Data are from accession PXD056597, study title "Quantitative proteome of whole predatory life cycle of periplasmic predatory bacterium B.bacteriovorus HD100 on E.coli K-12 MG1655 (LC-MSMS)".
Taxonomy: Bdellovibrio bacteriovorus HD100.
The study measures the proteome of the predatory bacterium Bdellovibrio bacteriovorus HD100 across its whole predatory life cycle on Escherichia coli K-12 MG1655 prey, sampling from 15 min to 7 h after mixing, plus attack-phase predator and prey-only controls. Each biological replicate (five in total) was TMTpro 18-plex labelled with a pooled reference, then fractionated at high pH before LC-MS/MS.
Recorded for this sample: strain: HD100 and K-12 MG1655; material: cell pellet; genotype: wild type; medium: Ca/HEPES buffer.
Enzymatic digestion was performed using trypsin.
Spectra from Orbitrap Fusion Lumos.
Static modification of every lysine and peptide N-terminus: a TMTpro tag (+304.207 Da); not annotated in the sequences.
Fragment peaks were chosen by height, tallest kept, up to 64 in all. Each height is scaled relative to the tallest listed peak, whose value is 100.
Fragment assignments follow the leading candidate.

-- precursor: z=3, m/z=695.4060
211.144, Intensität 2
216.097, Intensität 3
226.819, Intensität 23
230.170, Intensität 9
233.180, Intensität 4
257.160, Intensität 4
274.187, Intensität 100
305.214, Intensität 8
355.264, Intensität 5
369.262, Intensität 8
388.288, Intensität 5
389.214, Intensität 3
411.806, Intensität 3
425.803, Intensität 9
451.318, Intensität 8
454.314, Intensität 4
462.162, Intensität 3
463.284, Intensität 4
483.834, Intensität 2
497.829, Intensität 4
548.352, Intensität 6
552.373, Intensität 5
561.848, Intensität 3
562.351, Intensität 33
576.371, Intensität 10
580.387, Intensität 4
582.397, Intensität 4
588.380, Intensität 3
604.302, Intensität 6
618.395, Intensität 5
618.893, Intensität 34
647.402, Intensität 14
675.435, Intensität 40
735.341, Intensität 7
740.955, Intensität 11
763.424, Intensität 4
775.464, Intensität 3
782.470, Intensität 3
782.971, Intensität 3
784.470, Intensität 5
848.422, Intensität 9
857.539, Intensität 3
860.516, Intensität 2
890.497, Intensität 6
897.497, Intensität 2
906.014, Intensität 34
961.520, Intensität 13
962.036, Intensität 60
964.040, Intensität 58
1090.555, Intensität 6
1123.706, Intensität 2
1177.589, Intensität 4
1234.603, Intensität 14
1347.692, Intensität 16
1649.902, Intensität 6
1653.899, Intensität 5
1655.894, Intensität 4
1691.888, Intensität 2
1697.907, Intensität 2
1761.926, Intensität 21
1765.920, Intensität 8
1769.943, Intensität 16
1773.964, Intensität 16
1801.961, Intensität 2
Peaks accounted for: 274.187 -> y2 | 389.214 -> y3 | 604.302 -> y5 | 735.341 -> y6 | 848.422 -> y7 | 961.520 -> y8 | 1090.555 -> y9 | 1177.589 -> y10 | 1234.603 -> y11 | 1347.692 -> y12 | 369.262 -> b1^2 | 425.803 -> b2^2 | 454.314 -> b3^2 | 497.829 -> b4^2 | 562.351 -> b5^2 | 618.893 -> b6^2 | 675.435 -> b7^2 | 740.955 -> b8^2 | 784.470 -> b9^2 | 906.014 -> b11^2 | 257.160 -> y2-17 | 775.464 -> b9-18^2 | 897.497 -> b11-17^2 | 216.097 -> int. SQ | 462.162 -> int. MSQD | 305.214 -> intact tag
Ranking: {"KLGSEILMSQDVR": "almost certain, 99%"}
Error: +0.2 ppm
Matched intensity: 53%
Bonds covered: 11 of 12
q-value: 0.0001